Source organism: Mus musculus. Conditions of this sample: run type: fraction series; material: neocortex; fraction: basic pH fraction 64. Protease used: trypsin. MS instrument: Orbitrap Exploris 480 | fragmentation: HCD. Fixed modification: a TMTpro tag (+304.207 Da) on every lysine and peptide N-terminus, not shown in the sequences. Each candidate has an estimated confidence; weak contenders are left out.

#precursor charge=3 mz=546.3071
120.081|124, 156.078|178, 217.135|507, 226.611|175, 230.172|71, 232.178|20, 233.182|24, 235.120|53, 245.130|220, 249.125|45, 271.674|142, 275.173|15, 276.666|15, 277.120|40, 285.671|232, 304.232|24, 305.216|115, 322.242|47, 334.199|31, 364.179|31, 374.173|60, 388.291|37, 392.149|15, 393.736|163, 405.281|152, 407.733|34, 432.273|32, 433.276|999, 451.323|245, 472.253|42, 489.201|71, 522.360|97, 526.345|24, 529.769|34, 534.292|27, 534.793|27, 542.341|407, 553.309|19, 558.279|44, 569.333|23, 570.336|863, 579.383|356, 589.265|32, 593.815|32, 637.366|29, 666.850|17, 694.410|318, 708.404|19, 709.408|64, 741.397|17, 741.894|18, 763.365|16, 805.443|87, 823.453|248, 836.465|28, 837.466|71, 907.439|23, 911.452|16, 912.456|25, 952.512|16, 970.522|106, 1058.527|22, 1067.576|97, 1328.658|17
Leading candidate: QHPFEDGAK
Confidence: 99%
Mass error: +7.9 ppm | Intensity explained: 81% | Protein: Cyclin-G-associated kinase (Gak, Q99KY4) | Species: Mus musculus
Assignments:
| m/z | ion |
|---|---|
| 451.323 | y1 |
| 522.360 | y2 |
| 579.383 | y3 |
| 694.410 | y4 |
| 823.453 | y5 |
| 970.522 | y6 |
| 1067.576 | y7 |
| 534.292 | y7 2+ |
| 433.276 | b1 |
| 570.336 | b2 |
| 285.671 | b2 2+ |
| 334.199 | b3 2+ |
| 407.733 | b4 2+ |
| 472.253 | b5 2+ |
| 1058.527 | b6 |
| 529.769 | b6 2+ |
| 558.279 | b7 2+ |
| 805.443 | y5-H2O |
| 952.512 | y6-H2O |
| 593.815 | y8-H2O 2+ |
| 553.309 | b2-NH3 |
| 276.666 | b2-H2O 2+ |
| 405.281 | a1 |
| 542.341 | a2 |
| 217.135 | PF-CO internal |
| 235.120 | HP internal |
| 245.130 | PF internal |
| 249.125 | FE-CO internal |
| 277.120 | FE internal |
| 374.173 | PFE internal |
| 392.149 | FED internal |
| 489.201 | PFED internal |
| 120.081 | imm(F) |
| 305.216 | intact tag |
| 534.793 | y7 2+ isotope |